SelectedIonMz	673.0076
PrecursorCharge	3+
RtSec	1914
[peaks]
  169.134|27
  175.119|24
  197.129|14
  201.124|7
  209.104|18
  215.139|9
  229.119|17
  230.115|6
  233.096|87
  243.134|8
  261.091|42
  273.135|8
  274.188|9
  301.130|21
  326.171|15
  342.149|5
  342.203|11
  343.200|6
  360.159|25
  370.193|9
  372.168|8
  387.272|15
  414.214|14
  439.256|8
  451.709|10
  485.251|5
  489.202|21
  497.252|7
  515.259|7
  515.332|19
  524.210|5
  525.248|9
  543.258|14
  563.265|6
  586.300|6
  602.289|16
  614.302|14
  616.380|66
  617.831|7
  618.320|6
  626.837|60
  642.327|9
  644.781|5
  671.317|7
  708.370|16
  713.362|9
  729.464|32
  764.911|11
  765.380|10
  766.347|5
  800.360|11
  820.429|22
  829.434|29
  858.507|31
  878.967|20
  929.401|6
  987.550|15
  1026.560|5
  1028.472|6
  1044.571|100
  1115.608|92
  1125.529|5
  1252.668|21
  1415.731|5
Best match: M[Dioxidation]PVELYHAGEEITQLVR
How sure: probable, 90%
Modified residues: dioxidation on M1 | Theoretical neutral mass: 2015.9986 Da | Mass error: +1.2 ppm | Bonds covered: 15 of 16 | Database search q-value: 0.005 | Protein: Polyribonucleotide nucleotidyltransferase (pnp, Q18BI4) | Protein positions: 231-247 | Measured neutral mass: 2016.001 Da
Fragment assignments: 175.119 [y1], 274.188 [y2], 387.272 [y3], 515.332 [y4], 616.380 [y5], 729.464 [y6], 858.507 [y7], 987.550 [y8], 1044.571 [y9], 1115.608 [y10], 1252.668 [y11], 626.837 [y11++], 1415.731 [y12], 708.370 [y12++], 764.911 [y13++], 829.434 [y14++], 878.967 [y15++], 261.091 [b2], 360.159 [b3], 489.202 [b4], 602.289 [b5], 451.709 [b7++], 644.781 [b11++], 1026.560 [y9-H2O], 617.831 [y11-H2O++], 618.320 [y11-NH3++], 820.429 [y14-H2O++], 342.149 [b3-H2O], 233.096 [a2], 169.134 [int(PV-CO)], 197.129 [int(PV)], 201.124 [int(VE-CO)], 209.104 [int(HA)], 215.139 [int(IT)], 229.119 [int(VE)], 230.115 [int(TQ)], 243.134 [int(EL)], 273.135 [int(YH-CO)], 301.130 [int(YH)], 326.171 [int(PVE)], 342.203 [int(VEL)], 343.200 [int(ITQ)], 372.168 [int(YHA)], 414.214 [int(LYH)], 439.256 [int(PVEL)], 485.251 [int(LYHA)], 543.258 [int(ELYH)]

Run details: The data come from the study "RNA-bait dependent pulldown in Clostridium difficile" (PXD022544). Source organism: Clostridioides difficile 630. Sample details: strain: 630; material: cell lysate; extract: RNA-bait pull-down eluate (streptavidin beads). Digestion was done with trypsin. Run on Orbitrap Fusion, fragmented with HCD.